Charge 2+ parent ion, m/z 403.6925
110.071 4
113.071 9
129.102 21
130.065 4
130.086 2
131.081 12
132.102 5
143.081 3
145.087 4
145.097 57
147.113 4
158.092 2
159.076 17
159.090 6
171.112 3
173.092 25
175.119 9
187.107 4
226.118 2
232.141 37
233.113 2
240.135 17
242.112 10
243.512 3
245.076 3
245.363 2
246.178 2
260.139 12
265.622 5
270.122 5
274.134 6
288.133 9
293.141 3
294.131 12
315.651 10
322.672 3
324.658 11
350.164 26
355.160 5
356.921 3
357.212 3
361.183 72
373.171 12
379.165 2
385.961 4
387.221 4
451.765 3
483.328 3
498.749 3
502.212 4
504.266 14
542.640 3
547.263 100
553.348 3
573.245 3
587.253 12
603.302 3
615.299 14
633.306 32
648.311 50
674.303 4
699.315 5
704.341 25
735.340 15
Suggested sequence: ASTWEGR
Confidence: firm, 99%
Modified residues: none; Source protein: Natural cytotoxicity triggering receptor 1 (NCR1, O76036); Residues: 290-296; Species: Homo sapiens; Neutral mass: 805.370 Da; Order not shown by the fragments: none
Peak assignments: a2 at 131.081 | y1-17 at 158.092 | b2 at 159.076 | imm. W at 159.090 | y1 at 175.119 | y2 at 232.141 | b3-18 at 242.112 | TW-28 internal at 260.139 | y4-17(2+) at 265.622 | TW-18 internal at 270.122 | y4(2+) at 274.134 | TW internal at 288.133 | y5-18(2+) at 315.651 | y5(2+) at 324.658 | y3 at 361.183 | y4 at 547.263 | y5 at 648.311 | y6 at 735.340

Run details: Sample origin: Homo sapiens. The peptides result from digestion with trypsin. The fragments were produced by HCD.